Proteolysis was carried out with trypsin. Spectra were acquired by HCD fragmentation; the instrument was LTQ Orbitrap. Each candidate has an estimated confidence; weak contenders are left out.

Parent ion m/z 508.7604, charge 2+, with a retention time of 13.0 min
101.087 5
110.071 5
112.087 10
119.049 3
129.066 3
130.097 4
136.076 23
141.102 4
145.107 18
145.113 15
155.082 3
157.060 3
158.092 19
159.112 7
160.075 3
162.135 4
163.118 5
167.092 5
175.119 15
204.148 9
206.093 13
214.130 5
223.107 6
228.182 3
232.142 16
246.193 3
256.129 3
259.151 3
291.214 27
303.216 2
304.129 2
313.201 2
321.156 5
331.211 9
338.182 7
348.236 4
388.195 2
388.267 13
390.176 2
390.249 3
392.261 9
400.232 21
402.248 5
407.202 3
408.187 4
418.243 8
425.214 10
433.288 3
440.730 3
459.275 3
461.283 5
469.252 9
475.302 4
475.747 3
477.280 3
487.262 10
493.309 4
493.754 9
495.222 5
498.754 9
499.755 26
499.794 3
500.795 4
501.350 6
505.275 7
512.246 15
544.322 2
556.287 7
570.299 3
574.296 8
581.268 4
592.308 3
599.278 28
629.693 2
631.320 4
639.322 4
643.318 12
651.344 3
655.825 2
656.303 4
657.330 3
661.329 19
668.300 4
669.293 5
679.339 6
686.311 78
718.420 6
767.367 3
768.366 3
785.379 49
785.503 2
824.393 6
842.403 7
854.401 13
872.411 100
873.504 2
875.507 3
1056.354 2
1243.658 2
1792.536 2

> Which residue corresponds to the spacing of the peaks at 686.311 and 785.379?
Difference 99.068, in line with valine (V) (residue mass 99.068).

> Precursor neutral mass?
The m/z less the proton mass (1.00728), all multiplied by 2, is 1015.506 Da.

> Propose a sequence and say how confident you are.
[iTRAQ4plex]-SVSSSSYR
Probability: 0.99

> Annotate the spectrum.
112.087 -> imm(R-NH3), 136.076 -> imm(Y), 158.092 -> y1-NH3, 175.119 -> y1, 204.148 -> a1, 232.142 -> b1, 303.216 -> a2, 313.201 -> b2-H2O, 321.156 -> y2-NH3, 331.211 -> b2, 338.182 -> y2, 390.249 -> a3, 400.232 -> b3-H2O, 407.202 -> y3-H2O, 408.187 -> y3-NH3, 418.243 -> b3, 425.214 -> y3, 477.280 -> a4, 487.262 -> b4-H2O, 495.222 -> y4-NH3, 499.755 -> precursor-H2O++, 505.275 -> b4, 512.246 -> y4, 574.296 -> b5-H2O, 581.268 -> y5-H2O, 592.308 -> b5, 599.278 -> y5, 651.344 -> a6, 661.329 -> b6-H2O, 668.300 -> y6-H2O, 679.339 -> b6, 686.311 -> y6, 767.367 -> y7-H2O, 785.379 -> y7, 824.393 -> b7-H2O, 842.403 -> b7

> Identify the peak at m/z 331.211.
m/z 331.211 is due to b2, that is, the first 2 residues (SV), charge 1+.